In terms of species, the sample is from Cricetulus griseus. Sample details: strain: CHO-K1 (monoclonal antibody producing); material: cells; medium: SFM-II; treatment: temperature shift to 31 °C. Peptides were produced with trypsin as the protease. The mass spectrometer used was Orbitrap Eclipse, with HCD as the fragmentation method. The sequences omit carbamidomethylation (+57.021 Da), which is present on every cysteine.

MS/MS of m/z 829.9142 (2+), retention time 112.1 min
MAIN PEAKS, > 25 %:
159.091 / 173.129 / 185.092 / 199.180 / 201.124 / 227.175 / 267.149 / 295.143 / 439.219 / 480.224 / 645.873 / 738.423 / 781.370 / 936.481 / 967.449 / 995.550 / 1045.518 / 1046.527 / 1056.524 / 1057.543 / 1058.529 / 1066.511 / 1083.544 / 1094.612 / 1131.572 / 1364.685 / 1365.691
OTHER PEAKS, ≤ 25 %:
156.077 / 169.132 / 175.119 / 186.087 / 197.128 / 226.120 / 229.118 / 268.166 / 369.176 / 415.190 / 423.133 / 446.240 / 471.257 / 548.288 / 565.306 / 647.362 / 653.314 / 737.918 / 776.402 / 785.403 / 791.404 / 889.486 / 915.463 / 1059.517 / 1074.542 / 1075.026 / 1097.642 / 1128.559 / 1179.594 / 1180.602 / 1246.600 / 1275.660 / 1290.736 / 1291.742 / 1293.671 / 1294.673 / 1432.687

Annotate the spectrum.
439.219 is y3 +YEK, 653.314 is y5 +DV, 781.370 is y6 +Q, 967.449 is y7 +W, 1066.511 is y8 +V, 1179.594 is y9 +I, 1364.685 is y11 +AN, 295.143 is b2 +FF, 480.224 is b4 +AN, 267.149 is a2, 446.240 is internal-FANI, 159.091 is imm. W, 1180.602 is y9 isotope, 1365.691 is y11 isotope

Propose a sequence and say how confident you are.
FFANIVWQDVYEK - 0.99
Probable second peptide in the scan: EVWYFGLQYVDNK/2 at m/z 830.90, with 229.118 is b2, 936.481 is y8, 1083.544 is y9, 1246.600 is y10, 1432.687 is y11